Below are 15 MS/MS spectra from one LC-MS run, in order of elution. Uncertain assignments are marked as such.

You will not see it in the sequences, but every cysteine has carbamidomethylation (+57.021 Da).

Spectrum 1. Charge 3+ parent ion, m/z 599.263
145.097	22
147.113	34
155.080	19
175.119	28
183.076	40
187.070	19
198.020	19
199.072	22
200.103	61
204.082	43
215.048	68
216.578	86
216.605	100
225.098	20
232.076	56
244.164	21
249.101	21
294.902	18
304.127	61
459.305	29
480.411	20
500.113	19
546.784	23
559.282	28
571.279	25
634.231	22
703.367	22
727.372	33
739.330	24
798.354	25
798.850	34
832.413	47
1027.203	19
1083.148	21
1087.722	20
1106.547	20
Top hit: ACSSDSQEVEEDGVRK
Probability correct: 90%
Calculated monoisotopic mass: 1794.7690 Da | Cleavages seen: 6 of 15 | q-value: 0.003 | Source protein: Receptor protein-tyrosine kinase (EGFR, A0A3Q1MHB0)
What each peak is: y1 = 147.113; a2 = 204.082; b2 = 232.076; y4 = 459.305; y6 = 703.367; y13++ = 739.330; y7 = 832.413

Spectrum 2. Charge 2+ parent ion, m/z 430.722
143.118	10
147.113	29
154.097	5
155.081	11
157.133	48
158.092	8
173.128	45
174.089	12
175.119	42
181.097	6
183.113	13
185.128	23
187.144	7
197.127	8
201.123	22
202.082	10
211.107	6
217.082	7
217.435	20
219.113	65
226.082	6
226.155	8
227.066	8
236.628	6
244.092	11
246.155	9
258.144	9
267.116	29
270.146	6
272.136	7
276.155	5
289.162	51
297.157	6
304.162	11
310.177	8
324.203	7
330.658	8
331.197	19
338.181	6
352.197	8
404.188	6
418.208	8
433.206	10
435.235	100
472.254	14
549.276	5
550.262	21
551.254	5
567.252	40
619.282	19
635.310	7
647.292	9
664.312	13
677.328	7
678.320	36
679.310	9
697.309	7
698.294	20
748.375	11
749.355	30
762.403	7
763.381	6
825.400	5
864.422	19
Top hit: LSHNAYR
Probability correct: 35%
Other candidates: PVDVQM(ox)R 5%
What each peak is for the leading candidate: y1-NH3 = 158.092; a2 = 173.128; y1 = 175.119; b2-H2O = 183.113; b2 = 201.123; y5++ = 330.658; b3 = 338.181

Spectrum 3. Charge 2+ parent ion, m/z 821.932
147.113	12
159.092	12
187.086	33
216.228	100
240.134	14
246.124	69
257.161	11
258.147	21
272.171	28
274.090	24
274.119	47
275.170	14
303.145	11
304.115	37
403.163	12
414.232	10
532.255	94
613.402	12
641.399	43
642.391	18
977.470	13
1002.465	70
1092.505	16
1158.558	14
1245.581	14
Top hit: KVGLSGVPADACAAAQK
Probability correct: 90%
Calculated monoisotopic mass: 1641.8508 Da | Cleavages seen: 5 of 16 | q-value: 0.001 | Source protein: N-acylneuraminate cytidylyltransferase (CMAS, Q3SZM5)
What each peak is: y1 = 147.113; y2-H2O = 257.161; y2-NH3 = 258.147; y2 = 275.170; a7 = 613.402; b7 = 641.399; y10 = 1002.465; y12 = 1158.558; y13 = 1245.581

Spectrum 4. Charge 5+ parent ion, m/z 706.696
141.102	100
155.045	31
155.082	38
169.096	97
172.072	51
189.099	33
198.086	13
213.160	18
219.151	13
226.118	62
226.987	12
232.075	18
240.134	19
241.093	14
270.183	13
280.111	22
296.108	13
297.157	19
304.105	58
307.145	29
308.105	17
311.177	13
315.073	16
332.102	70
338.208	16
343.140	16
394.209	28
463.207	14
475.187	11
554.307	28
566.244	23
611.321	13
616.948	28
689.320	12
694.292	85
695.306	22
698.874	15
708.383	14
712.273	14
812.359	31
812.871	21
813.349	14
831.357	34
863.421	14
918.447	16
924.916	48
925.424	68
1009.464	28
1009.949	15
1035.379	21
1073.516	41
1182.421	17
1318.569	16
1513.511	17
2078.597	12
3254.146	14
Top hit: GNCFCYGHASQCAPAPGAPAHAEGMVHGACVCK
Probability correct: 90%
Calculated monoisotopic mass: 3528.4461 Da | Cleavages seen: 9 of 32 | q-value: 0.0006
What each peak is: b2-NH3 = 155.045; b2 = 172.072; internal-APG = 226.118; internal-APA = 240.134; internal-APGA = 297.157; a3 = 304.105; y2 = 307.145; b3-NH3 = 315.073; b3 = 332.102; internal-PAPGA = 394.209; y4 = 566.244; y18+++ = 616.948; y6 = 694.292; y15++ = 812.359; y7 = 831.357; y18++ = 924.916; y18++ isotope = 925.424; y12 = 1318.569

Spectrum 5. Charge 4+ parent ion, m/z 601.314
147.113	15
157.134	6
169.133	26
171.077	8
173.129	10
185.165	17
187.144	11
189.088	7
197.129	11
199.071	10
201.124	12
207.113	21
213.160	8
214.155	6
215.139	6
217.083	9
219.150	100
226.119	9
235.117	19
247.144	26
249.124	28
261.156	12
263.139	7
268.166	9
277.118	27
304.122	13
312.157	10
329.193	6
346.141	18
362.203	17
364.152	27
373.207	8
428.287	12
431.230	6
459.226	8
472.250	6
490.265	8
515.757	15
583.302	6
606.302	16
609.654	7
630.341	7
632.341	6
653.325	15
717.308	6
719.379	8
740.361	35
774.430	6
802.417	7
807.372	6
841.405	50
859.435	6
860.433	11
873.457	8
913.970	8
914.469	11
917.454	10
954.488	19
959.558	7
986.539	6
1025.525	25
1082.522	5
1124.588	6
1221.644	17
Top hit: VFESLPHENKPVALTSYQTNK
Probability correct: 99%
Calculated monoisotopic mass: 2401.2278 Da | Cleavages seen: 13 of 20 | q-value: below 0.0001
What each peak is: y1 = 147.113; internal-PV-CO = 169.133; internal-TS-H2O = 171.077; internal-SL-CO = 173.129; internal-LT-CO = 187.144; internal-TS = 189.088; internal-PV = 197.129; internal-ES-H2O = 199.071; internal-SL = 201.124; internal-LT = 215.139; internal-ES = 217.083; a2 = 219.150; internal-PH = 235.117; b2 = 247.144; internal-FE-CO = 249.124; y2 = 261.156; internal-PVA = 268.166; internal-FE = 277.118; internal-FES-H2O = 346.141; y3 = 362.203; internal-FES = 364.152; internal-ALTS = 373.207; y4-H2O = 472.250; y4 = 490.265; internal-PHENK = 606.302; y16+++ = 609.654; y5 = 653.325; y19+++ = 719.379; y6 = 740.361; y7 = 841.405; y16++ = 913.970; y16++ isotope = 914.469; y8 = 954.488; y9 = 1025.525; y10 = 1124.588; y11 = 1221.644

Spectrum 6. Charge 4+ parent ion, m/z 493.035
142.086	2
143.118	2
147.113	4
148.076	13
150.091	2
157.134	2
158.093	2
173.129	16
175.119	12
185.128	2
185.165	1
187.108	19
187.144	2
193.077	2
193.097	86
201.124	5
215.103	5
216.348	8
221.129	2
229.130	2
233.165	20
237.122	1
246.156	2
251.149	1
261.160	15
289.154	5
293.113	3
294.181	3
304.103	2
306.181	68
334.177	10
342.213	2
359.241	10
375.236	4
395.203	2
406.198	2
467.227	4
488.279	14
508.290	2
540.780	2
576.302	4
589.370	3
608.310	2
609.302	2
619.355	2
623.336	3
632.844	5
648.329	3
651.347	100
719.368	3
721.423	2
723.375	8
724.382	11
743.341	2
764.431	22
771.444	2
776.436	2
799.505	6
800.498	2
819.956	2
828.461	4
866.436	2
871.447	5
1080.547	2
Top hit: LSINTQNKRDPLTITVR
Probability correct: 90%
Calculated monoisotopic mass: 1968.1116 Da | Cleavages seen: 8 of 16 | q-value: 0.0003 | Source protein: Complement C3 (C3, Q2UVX4)
What each peak is: y1-NH3 = 158.093; a2 = 173.129; y1 = 175.119; b2 = 201.124; y3 = 375.236; y5 = 589.370; y16+++ = 619.355; y13++ = 771.444; y7 = 799.505; y14-NH3++ = 819.956; y14++ = 828.461

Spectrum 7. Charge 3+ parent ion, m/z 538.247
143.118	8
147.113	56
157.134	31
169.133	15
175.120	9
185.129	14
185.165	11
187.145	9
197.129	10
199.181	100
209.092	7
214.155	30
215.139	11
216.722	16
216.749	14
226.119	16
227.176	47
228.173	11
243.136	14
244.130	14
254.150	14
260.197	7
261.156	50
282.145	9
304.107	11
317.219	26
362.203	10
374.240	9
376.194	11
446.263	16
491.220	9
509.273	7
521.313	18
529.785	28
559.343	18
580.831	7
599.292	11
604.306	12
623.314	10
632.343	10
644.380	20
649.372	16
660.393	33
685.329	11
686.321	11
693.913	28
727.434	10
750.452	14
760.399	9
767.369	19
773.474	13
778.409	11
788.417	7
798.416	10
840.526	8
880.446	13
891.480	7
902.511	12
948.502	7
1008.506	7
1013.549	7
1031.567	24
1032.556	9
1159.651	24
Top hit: QGHIYMEMNFTNK
Probability correct: 90%
Calculated monoisotopic mass: 1611.7174 Da | Cleavages seen: 6 of 12 | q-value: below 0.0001 | Source protein: AP-1 complex subunit beta-1 (AP2B1, Q08DS7)
What each peak is: y1 = 147.113; y2-NH3 = 244.130; y2 = 261.156; y3 = 362.203; y4 = 509.273; b5 = 599.292; y5 = 623.314

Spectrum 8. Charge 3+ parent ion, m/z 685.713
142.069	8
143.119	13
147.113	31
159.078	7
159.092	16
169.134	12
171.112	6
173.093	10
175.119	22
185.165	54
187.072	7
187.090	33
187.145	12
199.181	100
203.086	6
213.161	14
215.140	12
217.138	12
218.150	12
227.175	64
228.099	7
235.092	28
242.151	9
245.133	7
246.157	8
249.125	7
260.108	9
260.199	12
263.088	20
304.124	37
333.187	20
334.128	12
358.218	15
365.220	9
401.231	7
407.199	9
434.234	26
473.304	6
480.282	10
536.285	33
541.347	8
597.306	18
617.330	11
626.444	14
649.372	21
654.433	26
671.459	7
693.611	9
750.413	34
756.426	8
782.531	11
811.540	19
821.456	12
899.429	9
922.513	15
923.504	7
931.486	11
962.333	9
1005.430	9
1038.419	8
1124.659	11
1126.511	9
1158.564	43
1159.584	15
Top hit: RPFKWSEPSEPLELVIK
Probability correct: 90%
Calculated monoisotopic mass: 2054.1201 Da | Cleavages seen: 5 of 16 | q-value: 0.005 | Source protein: Immunoglobulin superfamily member 1 (IGSF1, A0AAA9SNC4)
What each peak is: y1 = 147.113; imm(W) = 159.092; y2 = 260.199; b3 = 401.231; y7 = 811.540; b7 = 931.486; y10 = 1124.659

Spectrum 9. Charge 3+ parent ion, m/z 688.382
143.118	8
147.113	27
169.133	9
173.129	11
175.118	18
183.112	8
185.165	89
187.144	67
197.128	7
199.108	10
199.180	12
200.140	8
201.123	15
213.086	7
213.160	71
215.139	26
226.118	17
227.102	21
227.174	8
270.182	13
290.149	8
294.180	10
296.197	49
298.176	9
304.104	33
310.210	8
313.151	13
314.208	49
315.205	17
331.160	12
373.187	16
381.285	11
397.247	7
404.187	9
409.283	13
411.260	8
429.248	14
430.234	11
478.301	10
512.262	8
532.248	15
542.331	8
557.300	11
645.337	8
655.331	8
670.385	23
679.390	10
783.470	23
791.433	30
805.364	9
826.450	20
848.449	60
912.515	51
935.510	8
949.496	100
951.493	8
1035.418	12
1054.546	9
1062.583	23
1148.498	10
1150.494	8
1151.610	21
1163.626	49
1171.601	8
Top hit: TLRADLLEPEVFHLNPAK
Probability correct: 99%
Calculated monoisotopic mass: 2062.1211 Da | Cleavages seen: 11 of 17 | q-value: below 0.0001 | Source protein: Carnitine O-palmitoyltransferase 2, mitochondrial (CPT2, Q2KJB7)
What each peak is: y1 = 147.113; a2 = 187.144; b2-H2O = 197.128; y2-H2O = 200.140; y2-NH3 = 201.123; b2 = 215.139; y3-NH3 = 298.176; y3 = 315.205; y4 = 429.248; internal-FHLN = 512.262; y5 = 542.331; b5 = 557.300; b6 = 670.385; y6 = 679.390; b7 = 783.470; y7 = 826.450; b8 = 912.515; y10 = 1151.610

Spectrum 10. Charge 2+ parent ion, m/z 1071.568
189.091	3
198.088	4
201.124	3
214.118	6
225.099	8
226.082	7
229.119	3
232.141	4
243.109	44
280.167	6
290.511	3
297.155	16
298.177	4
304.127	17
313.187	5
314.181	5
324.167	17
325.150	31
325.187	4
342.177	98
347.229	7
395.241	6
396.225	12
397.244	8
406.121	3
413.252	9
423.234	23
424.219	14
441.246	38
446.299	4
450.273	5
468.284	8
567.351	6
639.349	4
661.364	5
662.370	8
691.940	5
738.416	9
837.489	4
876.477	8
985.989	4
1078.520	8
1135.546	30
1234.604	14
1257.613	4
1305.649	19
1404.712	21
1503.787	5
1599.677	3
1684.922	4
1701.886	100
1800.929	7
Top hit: QNVVPTVVAVGSDVDTDVLSK
Probability correct: 99%
Calculated monoisotopic mass: 2141.1216 Da | Cleavages seen: 13 of 20 | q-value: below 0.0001 | Source protein: Collagen alpha-2(VI) chain (COL6A2, A0AAA9TXG2)
What each peak is: internal-TV = 201.124; internal-NV = 214.118; b2-H2O = 225.099; b2-NH3 = 226.082; b2 = 243.109; internal-VPT-H2O = 280.167; internal-VPT = 298.177; internal-NVV = 313.187; a3 = 314.181; b3-H2O = 324.167; b3-NH3 = 325.150; b3 = 342.177; y3 = 347.229; internal-VVPT = 397.244; a4 = 413.252; b4-H2O = 423.234; b4-NH3 = 424.219; b4 = 441.246; y4 = 446.299; internal-PTVVA = 468.284; internal-PTVVAV = 567.351; b6 = 639.349; y6 = 662.370; b7 = 738.416; b8 = 837.489; y8 = 876.477; y10 = 1078.520; y11 = 1135.546; y12 = 1234.604; y13 = 1305.649; y14 = 1404.712; y15 = 1503.787; y17 = 1701.886; y18 = 1800.929

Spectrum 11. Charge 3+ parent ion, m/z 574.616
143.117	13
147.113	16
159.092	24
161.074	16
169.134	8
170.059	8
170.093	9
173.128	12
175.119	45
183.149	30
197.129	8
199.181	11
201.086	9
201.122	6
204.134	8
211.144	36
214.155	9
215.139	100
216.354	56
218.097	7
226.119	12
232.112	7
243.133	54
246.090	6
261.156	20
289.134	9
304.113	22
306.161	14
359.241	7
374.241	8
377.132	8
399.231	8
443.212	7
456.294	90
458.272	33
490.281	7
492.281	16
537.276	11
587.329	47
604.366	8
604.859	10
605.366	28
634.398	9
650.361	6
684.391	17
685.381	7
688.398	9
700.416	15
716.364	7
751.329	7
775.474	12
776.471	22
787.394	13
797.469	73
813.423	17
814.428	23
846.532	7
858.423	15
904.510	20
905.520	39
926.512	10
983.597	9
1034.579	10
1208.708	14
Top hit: NMMFQVLAAEEPSVR
Probability correct: 90%
Calculated monoisotopic mass: 1720.8277 Da | Cleavages seen: 8 of 14 | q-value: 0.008 | Source protein: Sepiapterin reductase (SPR, Q17QK8)
What each peak is: y1 = 175.119; a2 = 218.097; b2 = 246.090; b3 = 377.132; y4 = 458.272; y6 = 716.364; b6 = 751.329; y7 = 787.394; y8 = 858.423
Probable second peptide in the scan: LKEAELLEPLMPAIR/3 at m/z 575.00, with y3 = 359.241; y4 = 456.294; y5 = 587.329; b6 = 684.391; y6 = 700.416; y7 = 797.469; y8 = 926.512

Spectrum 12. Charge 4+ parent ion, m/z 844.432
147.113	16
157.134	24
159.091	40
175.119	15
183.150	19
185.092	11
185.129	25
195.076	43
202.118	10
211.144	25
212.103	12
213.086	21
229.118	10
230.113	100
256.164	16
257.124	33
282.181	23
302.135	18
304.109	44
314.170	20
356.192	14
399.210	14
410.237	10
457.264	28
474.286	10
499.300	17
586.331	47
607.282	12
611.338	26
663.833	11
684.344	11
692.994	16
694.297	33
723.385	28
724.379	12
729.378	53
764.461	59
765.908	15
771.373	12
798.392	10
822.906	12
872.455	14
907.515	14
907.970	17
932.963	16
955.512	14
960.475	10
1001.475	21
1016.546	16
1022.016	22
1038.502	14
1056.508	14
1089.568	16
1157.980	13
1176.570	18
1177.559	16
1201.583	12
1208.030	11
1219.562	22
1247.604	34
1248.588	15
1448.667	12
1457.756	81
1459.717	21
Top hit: ALAYQHSPSTYIDLAVDEHGLWAIHSGPGIR
Probability correct: 99%
Calculated monoisotopic mass: 3373.6844 Da | Cleavages seen: 15 of 30 | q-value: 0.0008 | Source protein: Olfactomedin like 1 (OLFML1, F1N583)
What each peak is: a2 = 157.134; imm(W) = 159.091; y1 = 175.119; b2 = 185.129; internal-GPG = 212.103; b3 = 256.164; y5 = 499.300; y6 = 586.331; b6 = 684.344; y7 = 723.385; b7 = 771.373; y29++++ = 798.392; y15++ = 822.906; y16++ = 872.455; y9 = 907.515; y17++ = 907.970; y18-H2O++ = 955.512; y19++ = 1022.016; b10-H2O = 1038.502; b10 = 1056.508; b11-H2O = 1201.583; b11 = 1219.562

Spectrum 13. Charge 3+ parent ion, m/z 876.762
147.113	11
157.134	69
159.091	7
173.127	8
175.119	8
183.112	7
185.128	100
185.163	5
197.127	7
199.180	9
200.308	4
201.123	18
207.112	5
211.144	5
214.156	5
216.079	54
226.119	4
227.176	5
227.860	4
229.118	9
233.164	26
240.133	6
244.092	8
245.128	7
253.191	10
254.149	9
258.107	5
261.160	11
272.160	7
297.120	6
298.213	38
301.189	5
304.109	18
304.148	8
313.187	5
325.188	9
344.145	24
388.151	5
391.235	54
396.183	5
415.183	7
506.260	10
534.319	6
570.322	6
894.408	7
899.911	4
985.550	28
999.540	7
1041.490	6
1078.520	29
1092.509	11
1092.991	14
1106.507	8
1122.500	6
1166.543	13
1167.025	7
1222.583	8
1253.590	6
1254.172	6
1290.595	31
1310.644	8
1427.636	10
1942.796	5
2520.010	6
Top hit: ALLFSNNAQELHPDPFQAEDPFK
Probability correct: 90%
Calculated monoisotopic mass: 2627.2656 Da | Cleavages seen: 9 of 22 | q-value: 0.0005 | Source protein: Epidermal growth factor receptor substrate 15-like 1 (EPS15L1, A0A3Q1MMI6)
What each peak is: y1 = 147.113; a2 = 157.134; b2 = 185.128; internal-LL-CO = 199.180; internal-LL = 227.176; internal-LF-CO = 233.164; internal-PF = 245.128; internal-QE = 258.107; internal-LF = 261.160; b3 = 298.213; y3 = 391.235; y4 = 506.260; y9 = 1078.520; y19++ = 1092.509; y21++ = 1222.583; y11 = 1290.595; y12 = 1427.636

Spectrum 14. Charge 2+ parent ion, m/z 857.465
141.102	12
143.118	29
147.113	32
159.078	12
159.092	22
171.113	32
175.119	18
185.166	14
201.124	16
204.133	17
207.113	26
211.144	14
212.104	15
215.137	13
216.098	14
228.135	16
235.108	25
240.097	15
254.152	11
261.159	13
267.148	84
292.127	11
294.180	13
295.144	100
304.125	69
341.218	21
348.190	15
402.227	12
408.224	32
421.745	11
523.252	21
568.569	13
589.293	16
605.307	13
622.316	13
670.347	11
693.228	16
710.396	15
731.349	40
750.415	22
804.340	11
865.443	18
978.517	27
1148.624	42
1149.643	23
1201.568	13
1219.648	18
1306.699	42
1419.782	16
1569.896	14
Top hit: FFLSAGLIDKVDNFK
Probability correct: 99%
Calculated monoisotopic mass: 1712.9138 Da | Cleavages seen: 12 of 14 | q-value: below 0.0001 | Source protein: Transmembrane protein 43 (TMEM43, A0AAA9S182)
What each peak is: internal-GL-CO = 143.118; y1 = 147.113; internal-SA = 159.078; internal-GL = 171.113; internal-LS = 201.124; internal-SAG = 216.098; internal-FL = 261.159; a2 = 267.148; y2 = 294.180; b2 = 295.144; internal-FLS = 348.190; b3 = 408.224; y4 = 523.252; b6-H2O = 605.307; y5 = 622.316; y13++ = 710.396; y6 = 750.415; y7 = 865.443; y8 = 978.517; y10 = 1148.624; y11 = 1219.648; b12 = 1306.699; y13 = 1419.782

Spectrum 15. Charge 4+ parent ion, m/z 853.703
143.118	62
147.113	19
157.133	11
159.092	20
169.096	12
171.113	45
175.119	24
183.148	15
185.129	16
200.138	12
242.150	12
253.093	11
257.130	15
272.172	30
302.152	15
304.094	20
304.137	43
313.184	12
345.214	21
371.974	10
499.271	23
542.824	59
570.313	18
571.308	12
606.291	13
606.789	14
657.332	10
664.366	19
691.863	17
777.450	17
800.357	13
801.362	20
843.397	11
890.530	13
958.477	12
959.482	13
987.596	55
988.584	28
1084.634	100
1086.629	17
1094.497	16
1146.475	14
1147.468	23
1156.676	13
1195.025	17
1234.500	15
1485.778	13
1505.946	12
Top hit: LAGAWASDAYSPQGLRPVVSTEAPPIIFATPTK
Probability correct: 90%
Calculated monoisotopic mass: 3410.7874 Da | Cleavages seen: 14 of 32 | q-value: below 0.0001 | Source protein: Cytochrome c oxidase subunit 7A2-like, mitochondrial (COX7A2L, Q3T061)
What each peak is: internal-GL-CO = 143.118; y1 = 147.113; a2 = 157.133; imm(W) = 159.092; internal-AP = 169.096; internal-GL = 171.113; b2 = 185.129; b3 = 242.150; b4 = 313.184; y3 = 345.214; b5 = 499.271; y10++ = 542.824; b6 = 570.313; b7 = 657.332; y6 = 664.366; y7 = 777.450; b9 = 843.397; y8 = 890.530; y9 = 987.596; y10 = 1084.634

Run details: Sample source (organism): Bos taurus. Recorded for this sample: material: anterior pituitary; time: 21 weeks of age. Cleavage enzyme: trypsin. Run on Q Exactive HF, fragmented with HCD.